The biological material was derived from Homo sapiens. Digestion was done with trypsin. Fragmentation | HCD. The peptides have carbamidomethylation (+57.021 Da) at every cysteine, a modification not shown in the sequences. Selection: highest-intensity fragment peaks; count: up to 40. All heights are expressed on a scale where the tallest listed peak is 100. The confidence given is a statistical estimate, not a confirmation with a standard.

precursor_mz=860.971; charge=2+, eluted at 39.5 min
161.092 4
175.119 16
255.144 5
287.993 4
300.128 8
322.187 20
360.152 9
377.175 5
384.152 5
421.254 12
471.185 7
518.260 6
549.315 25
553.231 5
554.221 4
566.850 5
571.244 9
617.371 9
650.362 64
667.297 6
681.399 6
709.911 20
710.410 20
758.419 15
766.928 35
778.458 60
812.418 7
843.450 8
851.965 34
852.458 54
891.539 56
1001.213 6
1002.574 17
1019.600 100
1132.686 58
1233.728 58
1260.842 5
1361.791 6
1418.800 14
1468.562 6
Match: STNGQTIQLKTQVFR (confidence 99%)
PTMs: none
Measured neutral mass: 1719.927 Da
Order not shown by the fragments: S1-T2
Fragment assignments:
* 1019.60 = y8
* 650.36 = y5
* 778.46 = y6
* 1132.69 = y9
* 1233.73 = y10
* 891.54 = y7
* 852.46 = precursor-NH3++
* 766.93 = y13++
* 851.97 = precursor-H2O++
* 549.32 = y4
* 710.41 = y12++ 13C
* 322.19 = y2
* 709.91 = y12++
* 1002.57 = y8-NH3
* 175.12 = y1
* 758.42 = y13-NH3++
* 1418.80 = y12
* 421.25 = y3
* 571.24 = b6-H2O
* 617.37 = y10++
* 360.15 = b4
* 300.13 = internal NGQ
* 471.19 = b5-NH3
* 681.40 = y11++
* 1361.79 = y11
* 566.85 = y9++
* 161.09 = a2